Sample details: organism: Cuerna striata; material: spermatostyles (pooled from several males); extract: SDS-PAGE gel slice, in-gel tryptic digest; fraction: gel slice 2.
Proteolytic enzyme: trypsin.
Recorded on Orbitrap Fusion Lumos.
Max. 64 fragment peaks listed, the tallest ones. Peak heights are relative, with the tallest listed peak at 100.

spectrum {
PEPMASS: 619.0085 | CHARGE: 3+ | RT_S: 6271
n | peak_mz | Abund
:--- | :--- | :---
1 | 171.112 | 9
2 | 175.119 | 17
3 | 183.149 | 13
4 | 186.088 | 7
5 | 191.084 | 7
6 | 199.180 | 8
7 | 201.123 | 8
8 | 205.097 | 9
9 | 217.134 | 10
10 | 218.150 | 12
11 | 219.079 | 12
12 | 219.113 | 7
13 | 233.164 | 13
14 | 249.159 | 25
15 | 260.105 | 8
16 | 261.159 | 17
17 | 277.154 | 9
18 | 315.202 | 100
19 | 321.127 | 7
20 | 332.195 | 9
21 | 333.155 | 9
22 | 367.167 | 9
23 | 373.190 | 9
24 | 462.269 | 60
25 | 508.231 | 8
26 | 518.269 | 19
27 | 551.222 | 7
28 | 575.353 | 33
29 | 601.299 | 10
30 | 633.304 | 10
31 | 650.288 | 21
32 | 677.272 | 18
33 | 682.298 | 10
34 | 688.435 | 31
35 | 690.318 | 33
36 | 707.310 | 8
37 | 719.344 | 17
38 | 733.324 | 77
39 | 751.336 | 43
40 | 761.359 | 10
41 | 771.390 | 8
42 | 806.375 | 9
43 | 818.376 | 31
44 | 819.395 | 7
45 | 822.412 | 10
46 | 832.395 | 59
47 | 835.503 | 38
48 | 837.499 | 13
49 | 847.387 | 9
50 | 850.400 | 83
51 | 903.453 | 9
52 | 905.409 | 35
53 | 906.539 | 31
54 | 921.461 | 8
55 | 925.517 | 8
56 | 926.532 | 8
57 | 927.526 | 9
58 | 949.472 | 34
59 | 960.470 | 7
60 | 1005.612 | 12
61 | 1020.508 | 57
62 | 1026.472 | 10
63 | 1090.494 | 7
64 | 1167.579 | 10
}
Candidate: NSHPDVTVVAFLIFPAK (99%)
Modified residues: none
Precursor mass error: -0.2 ppm
Explained intensity: 63%
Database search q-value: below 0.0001
From protein: Glycogen [starch] synthase (g.42441, A0A1B6GZ27)
Position in protein: 367-383
Residues whose order the peaks leave open: N1-D5, A16-K17
Peak annotations: y3 (315.202); b8 (850.400); b7-18 (733.324); y4 (462.269); b8-18 (832.395); b10 (1020.508); b7 (751.336); y7 (835.503); b9 (949.472); y5 (575.353); y8 (906.539); y6 (688.435); b6 (650.288); int FL (261.159); int FL-28 (233.164); y2 (218.150); y9 (1005.612); a8 (822.412); b11 (1167.579); b7-18^2 (367.167); int AFL (332.195); int VA (171.112); y2-17 (201.123); int AF (219.113); b5 (551.222); b3-18 (321.127)